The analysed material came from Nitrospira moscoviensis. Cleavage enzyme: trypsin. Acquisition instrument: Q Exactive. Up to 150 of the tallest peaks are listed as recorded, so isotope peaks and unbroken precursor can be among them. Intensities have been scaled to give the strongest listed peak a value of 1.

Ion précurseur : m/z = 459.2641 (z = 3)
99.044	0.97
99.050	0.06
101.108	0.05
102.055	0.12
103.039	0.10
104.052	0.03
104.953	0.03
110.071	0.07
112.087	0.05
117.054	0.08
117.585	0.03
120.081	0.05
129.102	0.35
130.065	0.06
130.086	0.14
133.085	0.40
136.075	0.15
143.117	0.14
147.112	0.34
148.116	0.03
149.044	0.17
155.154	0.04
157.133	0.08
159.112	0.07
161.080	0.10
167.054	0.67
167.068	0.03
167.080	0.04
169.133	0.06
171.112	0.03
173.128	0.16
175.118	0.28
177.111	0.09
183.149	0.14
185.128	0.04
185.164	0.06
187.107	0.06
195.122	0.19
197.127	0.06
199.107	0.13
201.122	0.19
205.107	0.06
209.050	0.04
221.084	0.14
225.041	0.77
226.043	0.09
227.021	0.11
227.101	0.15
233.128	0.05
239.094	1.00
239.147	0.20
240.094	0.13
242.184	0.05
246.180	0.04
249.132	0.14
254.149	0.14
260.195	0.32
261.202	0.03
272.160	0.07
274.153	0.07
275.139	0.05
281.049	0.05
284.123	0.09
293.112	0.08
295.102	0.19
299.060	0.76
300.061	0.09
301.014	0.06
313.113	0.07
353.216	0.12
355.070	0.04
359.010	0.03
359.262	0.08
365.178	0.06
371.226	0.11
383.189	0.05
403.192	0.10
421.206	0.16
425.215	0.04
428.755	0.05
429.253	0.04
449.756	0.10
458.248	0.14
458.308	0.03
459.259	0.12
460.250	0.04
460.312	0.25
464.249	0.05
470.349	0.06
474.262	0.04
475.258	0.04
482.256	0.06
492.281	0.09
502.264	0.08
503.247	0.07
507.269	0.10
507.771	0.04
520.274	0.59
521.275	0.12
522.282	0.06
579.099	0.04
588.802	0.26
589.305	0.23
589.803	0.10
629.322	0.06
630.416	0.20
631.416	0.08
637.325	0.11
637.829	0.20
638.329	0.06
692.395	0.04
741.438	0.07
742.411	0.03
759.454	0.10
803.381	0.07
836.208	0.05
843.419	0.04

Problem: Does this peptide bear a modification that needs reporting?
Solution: Modifications to report: none.

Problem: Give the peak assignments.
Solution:
ion	m/z
y(1)	147.112
y(2)	260.195
y(3)	359.262
y(6)	630.416
y(7)	759.454
y(8)^2	428.755
b(3)	421.206
b(4)	520.274
b(7)	803.381
y(1)-H2O	129.102
y(1)-NH3	130.086
y(2)-H2O	242.184
y(7)-H2O	741.438
y(7)-H2O^2	371.226
b(2)-H2O	274.153
b(2)-NH3	275.139
b(3)-H2O	403.192
b(4)-H2O	502.264
b(4)-NH3	503.247
b(6)-NH3^2	365.178
a(1)	101.108
a(4)	492.281
int GIT-H2O	254.149
int GIT	272.160
int PEG	284.123
int VPEG	383.189
immonium E	102.055
immonium Y	136.075
y(1) 13C	148.116
y(2) 13C	261.202
y(8)^2 13C	429.253
b(4) 13C	521.275
b(4) 13C2	522.282
y(6) 13C	631.416

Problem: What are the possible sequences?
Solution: KYEVPEGITVIK
Estimated probability: 0.99
Other candidates: none found

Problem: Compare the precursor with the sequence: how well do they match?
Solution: The m/z should be 459.2659 in theory, so the error is -3.9 ppm.

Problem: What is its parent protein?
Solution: Ferredoxin (NITMOv2_0694, A0A0K2G870), residues 29 to 40.

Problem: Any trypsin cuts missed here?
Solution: 1 altogether: after K1.